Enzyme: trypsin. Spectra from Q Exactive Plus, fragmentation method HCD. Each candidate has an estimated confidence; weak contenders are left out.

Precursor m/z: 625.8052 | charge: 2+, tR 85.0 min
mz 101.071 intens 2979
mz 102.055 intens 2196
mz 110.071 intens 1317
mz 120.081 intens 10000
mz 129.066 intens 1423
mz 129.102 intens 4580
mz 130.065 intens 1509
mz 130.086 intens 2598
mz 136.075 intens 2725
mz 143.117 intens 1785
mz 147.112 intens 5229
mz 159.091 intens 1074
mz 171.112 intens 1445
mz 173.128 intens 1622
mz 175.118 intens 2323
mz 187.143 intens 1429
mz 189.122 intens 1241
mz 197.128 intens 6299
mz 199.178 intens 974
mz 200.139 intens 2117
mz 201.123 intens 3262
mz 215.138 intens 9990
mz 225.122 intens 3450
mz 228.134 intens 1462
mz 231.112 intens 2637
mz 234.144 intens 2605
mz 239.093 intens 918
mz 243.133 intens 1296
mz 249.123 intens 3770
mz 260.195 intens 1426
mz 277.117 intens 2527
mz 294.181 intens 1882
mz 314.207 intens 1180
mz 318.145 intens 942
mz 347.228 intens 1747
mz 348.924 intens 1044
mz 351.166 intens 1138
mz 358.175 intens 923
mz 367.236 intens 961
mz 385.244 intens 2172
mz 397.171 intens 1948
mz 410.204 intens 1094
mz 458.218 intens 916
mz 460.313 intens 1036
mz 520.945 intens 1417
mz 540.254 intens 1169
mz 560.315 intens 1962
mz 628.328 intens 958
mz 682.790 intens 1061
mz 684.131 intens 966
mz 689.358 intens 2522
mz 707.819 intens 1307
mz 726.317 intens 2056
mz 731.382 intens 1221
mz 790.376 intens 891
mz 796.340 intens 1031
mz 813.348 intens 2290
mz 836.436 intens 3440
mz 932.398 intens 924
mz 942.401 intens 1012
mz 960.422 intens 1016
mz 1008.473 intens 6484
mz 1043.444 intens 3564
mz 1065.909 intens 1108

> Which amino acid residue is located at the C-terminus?
Lysine, symbol K.

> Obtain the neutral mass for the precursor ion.
Computed: 1249.596 Da. Method: (m/z − 1.00728) × 2.

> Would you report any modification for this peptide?
Modifications to report: none.

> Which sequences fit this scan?
EIGDFENWIK - high

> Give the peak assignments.
F immonium (120.081) | a_2 (215.138) | y_8 (1008.473) | y_1 (147.112) | y_1-H2O (129.102) | b_2-H2O (225.122) | y_6 (836.436) | y_1-NH3 (130.086) | y_5 (689.358) | a_1 (102.055) | y_4 (560.315) | b_4-H2O (397.171) | y_2 (260.195) | b_2 (243.133) | y_6-NH3 2+ (410.204) | W immonium (159.091)

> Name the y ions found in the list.
y1, y2, y4, y5, y6 and y8.

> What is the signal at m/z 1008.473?
Peak at m/z 1008.473, assigned y_8: the last 8 residues (GDFENWIK), charge 1+.